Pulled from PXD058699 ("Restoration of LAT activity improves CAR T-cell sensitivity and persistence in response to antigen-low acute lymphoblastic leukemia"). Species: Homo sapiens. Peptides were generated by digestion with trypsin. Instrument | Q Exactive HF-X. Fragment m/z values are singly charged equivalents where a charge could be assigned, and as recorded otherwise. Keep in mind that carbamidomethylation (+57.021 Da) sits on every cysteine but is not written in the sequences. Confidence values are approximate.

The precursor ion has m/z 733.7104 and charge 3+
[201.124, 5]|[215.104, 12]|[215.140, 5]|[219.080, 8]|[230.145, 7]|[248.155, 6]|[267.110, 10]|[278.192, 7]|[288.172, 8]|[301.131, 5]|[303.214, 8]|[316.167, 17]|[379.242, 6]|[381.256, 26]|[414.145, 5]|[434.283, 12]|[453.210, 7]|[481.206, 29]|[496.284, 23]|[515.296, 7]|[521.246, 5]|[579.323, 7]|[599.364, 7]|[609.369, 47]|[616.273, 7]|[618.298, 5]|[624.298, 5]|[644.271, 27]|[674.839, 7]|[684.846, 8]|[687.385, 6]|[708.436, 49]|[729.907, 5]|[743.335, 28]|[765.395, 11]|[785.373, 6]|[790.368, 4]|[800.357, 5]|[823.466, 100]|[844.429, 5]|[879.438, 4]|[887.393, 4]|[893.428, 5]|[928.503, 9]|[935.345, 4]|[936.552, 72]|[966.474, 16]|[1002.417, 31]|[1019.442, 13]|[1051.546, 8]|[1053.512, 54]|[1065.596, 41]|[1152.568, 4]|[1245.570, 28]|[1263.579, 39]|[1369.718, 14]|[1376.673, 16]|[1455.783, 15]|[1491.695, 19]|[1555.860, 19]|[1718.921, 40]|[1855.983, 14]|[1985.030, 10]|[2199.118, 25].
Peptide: DVEHYVGSDK[Label:2H(4)]EIDVIDVTR[Label:13C(6)] - near certain
Modified residues: a SILAC label on K10 and a heavy SILAC label on R19; Formula: C88[13C]6H145[2H]4N25O35; Share of listed intensity explained: 71%; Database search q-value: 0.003; Protein: Histone lysine demethylase PHF8 (PHF8, Q9UPP1); Species: Homo sapiens
Identified fragments:
mz,ion
201.124,internal VT
215.104,b2
248.155,internal DK[Label:2H(4)]
267.110,internal EH
301.131,internal HY
381.256,y3
453.210,a4
481.206,b4
496.284,y4
599.364,y10^2+
609.369,y5
616.273,a5
644.271,b5
708.436,y6
743.335,b6
800.357,b7
823.466,y7
887.393,b8
928.503,y16^2+
936.552,y8
1002.417,b9
1065.596,y9
1245.570,b11-H2O
1263.579,b11
1376.673,b12
1491.695,b13
1555.860,y14
1718.921,y15
1855.983,y16
1985.030,y17
2199.118,precursor